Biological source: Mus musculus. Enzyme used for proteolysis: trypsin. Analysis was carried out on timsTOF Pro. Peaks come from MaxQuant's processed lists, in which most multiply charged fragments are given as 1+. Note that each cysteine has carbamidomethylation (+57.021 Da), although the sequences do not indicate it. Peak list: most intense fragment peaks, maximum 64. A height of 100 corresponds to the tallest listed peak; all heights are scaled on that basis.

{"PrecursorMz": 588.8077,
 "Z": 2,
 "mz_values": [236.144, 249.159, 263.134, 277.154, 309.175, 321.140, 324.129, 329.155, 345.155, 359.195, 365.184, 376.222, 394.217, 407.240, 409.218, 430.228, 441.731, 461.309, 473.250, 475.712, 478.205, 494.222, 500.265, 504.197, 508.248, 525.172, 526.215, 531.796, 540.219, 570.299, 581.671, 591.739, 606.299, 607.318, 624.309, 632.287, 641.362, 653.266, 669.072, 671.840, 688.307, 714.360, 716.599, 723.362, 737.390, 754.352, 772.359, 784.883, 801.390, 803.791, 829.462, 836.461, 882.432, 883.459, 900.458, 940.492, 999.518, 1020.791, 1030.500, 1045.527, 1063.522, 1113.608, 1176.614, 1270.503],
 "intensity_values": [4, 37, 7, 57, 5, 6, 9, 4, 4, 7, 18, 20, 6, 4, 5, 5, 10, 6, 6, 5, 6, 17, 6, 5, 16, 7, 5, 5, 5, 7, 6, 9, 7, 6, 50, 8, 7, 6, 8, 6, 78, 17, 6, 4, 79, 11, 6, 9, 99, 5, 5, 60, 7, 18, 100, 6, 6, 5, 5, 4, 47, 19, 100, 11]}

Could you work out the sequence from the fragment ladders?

Taking the precursor at m/z 588.8077 with its charge of 2+, we get a neutral mass of 1175.601 Da.

y series, C-terminal end first, starting from the mass of water plus a proton (19.018):
y 365.184: +346.166 = a gap (residues unknown)
y 494.222: +129.038 = E
y 688.307: +194.085 = maybe G + H; order not shown
y 801.390: +113.083 = L/I
y 900.458: +99.068 = V
y 1063.522: +163.064 = Y
From the final y ion to the full peptide (MH+): 113.09 = L/I

The b series is read from the N-terminus and starts from a proton (1.007):
b2 277.154: +276.147 = maybe L/I + Y; order not shown
b3 376.222: +99.068 = V
b 883.459: +507.237 = a gap (residues unknown)
b 1030.500: +147.041 = M(+15.99)
Last b ion to MH+ minus water: 128.10 = K

Joining the ladders at b 883.459 and y 365.184: 71.03 = A

What the steps support is LYVL[194.085 Da]EAM[Oxidation]K; they leave the rest open. Read L as L or I.

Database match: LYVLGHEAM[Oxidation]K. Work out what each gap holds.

The gap of 194.085 is GH, calculated 194.080.
Its calculated mass is 1175.601 Da, and the precursor gives 1175.601.

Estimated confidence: firm, 99%
Fragment assignments:
365.184 y3
494.222 y4
688.307 y6
801.390 y7
900.458 y8
1063.522 y9
277.154 b2
376.222 b3
883.459 b8
1030.500 b9
430.228 y4-64
624.309 y6-64
737.390 y7-64
836.461 y8-64
441.731 y8-18^2
999.518 y9-64
249.159 a2
324.129 internal GHE
407.240 internal VLGH